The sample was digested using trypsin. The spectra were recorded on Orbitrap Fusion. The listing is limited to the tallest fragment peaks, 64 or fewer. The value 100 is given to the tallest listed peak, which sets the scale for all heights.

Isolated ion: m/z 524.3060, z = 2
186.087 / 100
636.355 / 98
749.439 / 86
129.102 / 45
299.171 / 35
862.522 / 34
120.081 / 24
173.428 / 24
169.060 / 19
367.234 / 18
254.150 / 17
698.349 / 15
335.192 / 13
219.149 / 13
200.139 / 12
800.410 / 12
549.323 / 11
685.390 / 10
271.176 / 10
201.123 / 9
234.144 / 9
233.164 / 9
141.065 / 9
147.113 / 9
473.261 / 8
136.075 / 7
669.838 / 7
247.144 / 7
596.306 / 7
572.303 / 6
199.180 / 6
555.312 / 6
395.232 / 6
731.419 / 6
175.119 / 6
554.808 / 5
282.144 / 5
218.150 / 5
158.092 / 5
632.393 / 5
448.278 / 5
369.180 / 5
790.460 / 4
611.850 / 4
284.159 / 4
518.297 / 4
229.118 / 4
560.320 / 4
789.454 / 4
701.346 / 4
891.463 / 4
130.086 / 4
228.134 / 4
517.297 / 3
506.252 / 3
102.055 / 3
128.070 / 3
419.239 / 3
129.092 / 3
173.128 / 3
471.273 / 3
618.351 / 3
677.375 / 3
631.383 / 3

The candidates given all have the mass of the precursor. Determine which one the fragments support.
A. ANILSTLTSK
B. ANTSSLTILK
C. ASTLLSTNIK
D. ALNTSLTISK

Selected: A, ANILSTLTSK. Number of matched b and y ions: 10 for A, 3 for B, 1 for C and 5 for D.

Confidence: confident, 99%
Identified fragments:
ion	m/z
y1-H2O	129.102
y1-NH3	130.086
y1	147.113
a2	158.092
b2-NH3	169.060
internal LS-CO	173.128
b2	186.087
internal NI-CO	200.139
internal LS	201.123
internal NI	228.134
y2	234.144
a3	271.176
b3-NH3	282.144
b3	299.171
y3	335.192
b4-NH3	395.232
y4	448.278
y5	549.323
y6	636.355
y7	749.439
y8	862.522